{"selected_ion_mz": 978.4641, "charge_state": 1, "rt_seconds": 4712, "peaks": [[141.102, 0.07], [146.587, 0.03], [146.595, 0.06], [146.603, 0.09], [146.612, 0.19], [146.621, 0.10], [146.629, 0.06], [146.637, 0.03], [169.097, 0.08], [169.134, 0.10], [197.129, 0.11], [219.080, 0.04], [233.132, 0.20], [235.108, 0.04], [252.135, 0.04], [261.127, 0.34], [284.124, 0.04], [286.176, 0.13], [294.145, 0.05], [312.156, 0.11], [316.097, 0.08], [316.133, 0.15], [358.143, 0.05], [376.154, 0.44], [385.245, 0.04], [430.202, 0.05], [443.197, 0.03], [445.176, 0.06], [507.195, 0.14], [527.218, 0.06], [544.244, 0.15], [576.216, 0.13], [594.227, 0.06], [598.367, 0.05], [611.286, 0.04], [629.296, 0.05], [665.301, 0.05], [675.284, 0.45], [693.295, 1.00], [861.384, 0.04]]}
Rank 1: M[Oxidation]LDMSVPAV (prob. 99%)
Error: +0.6 ppm | Intensity explained: 70% | Bonds covered: 6 of 8 | Source protein: Lon protease homolog 2, peroxisomal (LONP2, Q86WA8) | Position in protein: 160-168 | Order not shown by the fragments: M1-L2, P7-A8
Interpreted peaks: 141.102 = int PA-28, 169.097 = int PA, 197.129 = b2-64, 219.080 = int MS, 233.132 = a2, 261.127 = b2, 286.176 = y3, 312.156 = b3-64, 376.154 = b3, 385.245 = y4, 443.197 = b4-64, 507.195 = b4, 576.216 = b5-18, 594.227 = b5, 629.296 = b6-64, 665.301 = a6, 675.284 = b6-18, 693.295 = b6, 861.384 = b8

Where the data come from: Species: Homo sapiens. Experimental condition: run type: fraction series; strain: SK-N-MC expressing HLA-A*02:01; material: cells; health: Ewing sarcoma; treatment: interferon gamma; dose: 100 IU/mL; time: 24 h; extract: HLA class I peptides (bb7.2 immunoprecipitation); fraction: 4. Take into account that no protease digestion was applied to these peptides. Instrument and fragmentation method: Orbitrap Fusion, HCD.